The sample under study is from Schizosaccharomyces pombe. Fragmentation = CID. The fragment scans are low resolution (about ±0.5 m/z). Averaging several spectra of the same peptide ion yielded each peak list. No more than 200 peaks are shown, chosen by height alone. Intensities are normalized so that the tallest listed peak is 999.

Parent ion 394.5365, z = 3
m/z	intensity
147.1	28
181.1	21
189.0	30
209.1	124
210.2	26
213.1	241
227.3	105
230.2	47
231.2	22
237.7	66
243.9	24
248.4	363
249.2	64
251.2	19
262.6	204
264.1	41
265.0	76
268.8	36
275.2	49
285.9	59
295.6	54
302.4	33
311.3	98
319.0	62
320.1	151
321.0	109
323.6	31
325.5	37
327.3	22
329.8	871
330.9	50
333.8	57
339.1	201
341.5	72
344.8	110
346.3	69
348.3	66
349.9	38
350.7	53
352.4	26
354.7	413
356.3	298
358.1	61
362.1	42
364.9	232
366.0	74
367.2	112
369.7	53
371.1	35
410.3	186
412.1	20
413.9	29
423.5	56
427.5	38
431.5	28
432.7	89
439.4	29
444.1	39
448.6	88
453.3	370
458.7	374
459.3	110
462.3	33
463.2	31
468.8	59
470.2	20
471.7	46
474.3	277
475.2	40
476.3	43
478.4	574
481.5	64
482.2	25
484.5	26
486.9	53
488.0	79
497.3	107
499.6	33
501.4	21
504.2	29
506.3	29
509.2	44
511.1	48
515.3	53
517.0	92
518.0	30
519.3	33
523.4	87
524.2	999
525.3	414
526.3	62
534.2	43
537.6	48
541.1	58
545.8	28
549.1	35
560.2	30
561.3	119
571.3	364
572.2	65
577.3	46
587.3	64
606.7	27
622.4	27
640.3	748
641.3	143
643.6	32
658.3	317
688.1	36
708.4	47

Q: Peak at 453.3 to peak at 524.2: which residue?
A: Measured gap 70.9 versus residue mass 71.0: a match to alanine (A).

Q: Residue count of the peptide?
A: Peptide length = 11 residues.

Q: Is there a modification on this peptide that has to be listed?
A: None.

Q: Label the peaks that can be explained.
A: y1 +K at 147.1, y2 +T at 248.4, y4 +PE at 474.3, y5 +S at 561.3, y6 +P at 658.3, y6^2 at 329.8, b2 +AH at 209.1, b4 +FP at 453.3, b4^2 at 227.3, b5 +A at 524.2, b5^2 at 262.6, b6^2 +P at 311.3, b7 +S at 708.4, b7^2 at 354.7, b9-H2O^2 at 458.7, b3 or y7-H2O^2 at 356.3, y4 isotope at 475.2, b5 isotope at 525.3

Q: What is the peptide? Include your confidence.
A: AHFPAPSPETK
Match confidence: 99%

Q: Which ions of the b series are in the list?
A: b2, b4, b5, b6 and b7.

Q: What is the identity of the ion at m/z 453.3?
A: The ion b4 gives the peak at m/z 453.3; it corresponds to the first 4 residues (AHFP), charge 1+.

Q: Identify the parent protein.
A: NADH-cytochrome b5 reductase 1 (cbr1, O74557), residues 253 to 263.

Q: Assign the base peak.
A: m/z 524.2 corresponds to b5, i.e. the first 5 residues (AHFPA), charge 1+.